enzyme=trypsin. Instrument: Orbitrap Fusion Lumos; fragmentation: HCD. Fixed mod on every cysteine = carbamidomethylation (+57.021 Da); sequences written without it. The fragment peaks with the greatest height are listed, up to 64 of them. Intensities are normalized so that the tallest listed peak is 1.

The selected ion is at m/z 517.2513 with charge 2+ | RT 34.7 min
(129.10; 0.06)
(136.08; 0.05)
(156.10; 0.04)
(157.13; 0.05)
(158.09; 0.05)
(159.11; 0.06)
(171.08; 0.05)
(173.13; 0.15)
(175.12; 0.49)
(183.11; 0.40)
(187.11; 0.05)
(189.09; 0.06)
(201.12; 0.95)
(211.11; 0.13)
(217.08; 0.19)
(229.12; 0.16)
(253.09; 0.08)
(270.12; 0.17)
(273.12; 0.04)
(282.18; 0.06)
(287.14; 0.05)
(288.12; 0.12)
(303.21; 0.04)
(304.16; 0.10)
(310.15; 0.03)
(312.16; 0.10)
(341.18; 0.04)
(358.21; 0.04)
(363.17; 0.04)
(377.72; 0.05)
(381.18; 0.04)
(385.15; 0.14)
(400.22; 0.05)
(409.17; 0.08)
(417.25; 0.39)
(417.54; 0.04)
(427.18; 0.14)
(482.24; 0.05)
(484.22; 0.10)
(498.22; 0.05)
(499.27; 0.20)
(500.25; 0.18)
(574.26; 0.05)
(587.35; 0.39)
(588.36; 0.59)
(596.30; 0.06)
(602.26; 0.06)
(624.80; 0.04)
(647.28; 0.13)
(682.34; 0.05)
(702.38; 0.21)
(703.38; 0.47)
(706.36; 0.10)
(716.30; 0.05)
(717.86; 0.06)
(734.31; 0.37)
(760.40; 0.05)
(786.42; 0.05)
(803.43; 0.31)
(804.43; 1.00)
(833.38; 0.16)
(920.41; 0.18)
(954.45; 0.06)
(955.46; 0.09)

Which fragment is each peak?
270.12 y2+; 385.15 y3+; 484.22 y4+; 647.28 y5+; 734.31 y6+; 833.38 y7+; 920.41 y8+; 201.12 b2+; 253.09 y2-NH3+; 716.30 y6-H2O+; 183.11 b2-H2O+; 282.18 b3-H2O+; 173.13 a2+; 136.08 Imm-Y

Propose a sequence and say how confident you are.
1) LSVSYVDHN [almost certain, 99%]